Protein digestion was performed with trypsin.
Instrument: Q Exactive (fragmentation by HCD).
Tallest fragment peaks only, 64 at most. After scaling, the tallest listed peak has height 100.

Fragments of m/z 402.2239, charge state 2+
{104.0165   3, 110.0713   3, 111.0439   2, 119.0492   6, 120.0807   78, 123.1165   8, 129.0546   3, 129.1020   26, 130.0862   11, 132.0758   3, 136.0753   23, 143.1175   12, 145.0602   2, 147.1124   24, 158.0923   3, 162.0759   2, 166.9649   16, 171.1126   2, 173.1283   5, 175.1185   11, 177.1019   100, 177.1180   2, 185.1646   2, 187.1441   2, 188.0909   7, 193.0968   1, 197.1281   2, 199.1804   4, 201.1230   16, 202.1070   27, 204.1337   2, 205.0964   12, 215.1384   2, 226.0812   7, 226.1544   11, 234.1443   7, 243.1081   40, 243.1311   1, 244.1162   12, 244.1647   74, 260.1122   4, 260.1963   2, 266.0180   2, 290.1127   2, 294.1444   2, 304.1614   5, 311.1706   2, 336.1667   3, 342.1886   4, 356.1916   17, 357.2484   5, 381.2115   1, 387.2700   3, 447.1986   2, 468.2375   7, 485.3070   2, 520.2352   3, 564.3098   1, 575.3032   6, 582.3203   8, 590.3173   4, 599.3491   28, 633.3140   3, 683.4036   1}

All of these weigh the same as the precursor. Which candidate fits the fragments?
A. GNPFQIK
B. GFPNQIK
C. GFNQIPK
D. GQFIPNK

GFNQIPK, choice C.

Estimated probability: 0.99
Fragment ions: 177.1019: a2; 120.0807: imm F; 244.1647: y2; 243.1081: int(NQ); 599.3491: y5; 129.1020: y1-H2O; 147.1124: y1; 356.1916: int(NQI); 205.0964: b2; 226.1544: y2-H2O; 130.0862: y1-NH3; 582.3203: y5-NH3; 357.2484: y3; 447.1986: b4; 485.3070: y4